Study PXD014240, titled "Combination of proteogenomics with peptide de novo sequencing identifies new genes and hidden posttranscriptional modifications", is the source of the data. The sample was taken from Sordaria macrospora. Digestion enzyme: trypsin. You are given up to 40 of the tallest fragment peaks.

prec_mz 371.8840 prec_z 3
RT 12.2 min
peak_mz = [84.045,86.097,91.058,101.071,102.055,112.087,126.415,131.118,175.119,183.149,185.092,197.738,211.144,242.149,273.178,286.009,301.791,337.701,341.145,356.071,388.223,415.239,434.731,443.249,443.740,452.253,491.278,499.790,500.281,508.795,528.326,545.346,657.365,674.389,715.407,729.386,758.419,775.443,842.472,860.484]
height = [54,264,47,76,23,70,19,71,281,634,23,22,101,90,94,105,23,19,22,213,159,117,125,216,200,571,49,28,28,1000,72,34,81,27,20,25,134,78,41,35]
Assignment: PLQTELTRR
Estimated confidence: firm
Also possible: none close
Calculated monoisotopic mass: 1112.6302 Da; Matched intensity: 84%; Bonds covered: 6 of 8; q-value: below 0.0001; Protein: 2-nitropropane dioxygenase (SMACR_03439, A0A8S8ZP41); Location: 2-10; Species: Sordaria macrospora; Stretches of unproven order: L6-R8
Assigned peaks:
508.80 y8(2+)
183.15 a2
452.25 y7(2+)
175.12 y1
86.10 imm(L/I)
443.25 y7-H2O(2+)
443.74 y7-NH3(2+)
388.22 y6(2+)
758.42 y6-NH3
415.24 y3-NH3
211.14 b2
273.18 y4(2+)
242.15 int(LQ)
657.37 y5-NH3
775.44 y6
101.07 imm(Q)
528.33 y4-NH3
112.09 imm(R-NH3)
84.05 imm(E-H2O)
545.35 y4
500.28 y8-NH3(2+)
499.79 y8-H2O(2+)
674.39 y5
102.06 imm(E)
337.70 y5(2+)